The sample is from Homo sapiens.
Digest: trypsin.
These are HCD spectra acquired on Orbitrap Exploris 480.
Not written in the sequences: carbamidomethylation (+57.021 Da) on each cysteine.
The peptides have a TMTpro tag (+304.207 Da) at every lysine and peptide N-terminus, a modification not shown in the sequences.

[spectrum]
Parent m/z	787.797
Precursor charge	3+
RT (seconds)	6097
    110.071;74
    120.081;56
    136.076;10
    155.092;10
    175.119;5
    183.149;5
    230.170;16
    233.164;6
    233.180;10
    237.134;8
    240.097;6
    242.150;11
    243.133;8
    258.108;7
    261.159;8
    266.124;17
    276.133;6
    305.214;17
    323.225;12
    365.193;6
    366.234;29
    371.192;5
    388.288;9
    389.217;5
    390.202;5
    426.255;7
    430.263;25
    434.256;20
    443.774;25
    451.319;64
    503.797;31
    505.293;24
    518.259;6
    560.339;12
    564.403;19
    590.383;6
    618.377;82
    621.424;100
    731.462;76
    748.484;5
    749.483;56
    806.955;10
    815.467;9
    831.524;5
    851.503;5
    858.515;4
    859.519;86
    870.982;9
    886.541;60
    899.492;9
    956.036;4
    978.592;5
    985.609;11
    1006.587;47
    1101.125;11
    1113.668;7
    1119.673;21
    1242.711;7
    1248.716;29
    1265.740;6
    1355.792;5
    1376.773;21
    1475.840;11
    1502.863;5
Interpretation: EALIQFLEQVHQGIK (99%)
Modifications: only the fixed ones; Cleavages seen: 14 of 14; Protein match: Carboxypeptidase N catalytic chain (CPN1, P15169); Residues: 329-343; Measured neutral mass: 2360.369 Da; Residues whose order the peaks leave open: none
Identified fragments:
y1 451.319
y2 564.403
y3 621.424
y4 749.483
y5 886.541
y5(2+) 443.774
y6 985.609
y7 1113.668
y8 1242.711
y9 1355.792
y10 1502.863
b1 434.256
b2 505.293
b3 618.377
b4 731.462
b5 859.519
b6 1006.587
b7 1119.673
b8 1248.716
b9 1376.773
b10 1475.840
b11(2+) 806.955
b12(2+) 870.982
b13(2+) 899.492
b14(2+) 956.036
a3 590.383
a5 831.524
a6 978.592
internal FL-CO 233.164
internal VH 237.134
internal EQ-H2O 240.097
internal IQ 242.150
internal LE 243.133
internal EQ 258.108
internal FL 261.159
internal HQ 266.124
internal QF 276.133
internal QVH 365.193
internal LEQ 371.192
internal IQF 389.217
internal FLE 390.202
internal QFLE 518.259
H immonium 110.071
F immonium 120.081
whole tag 305.214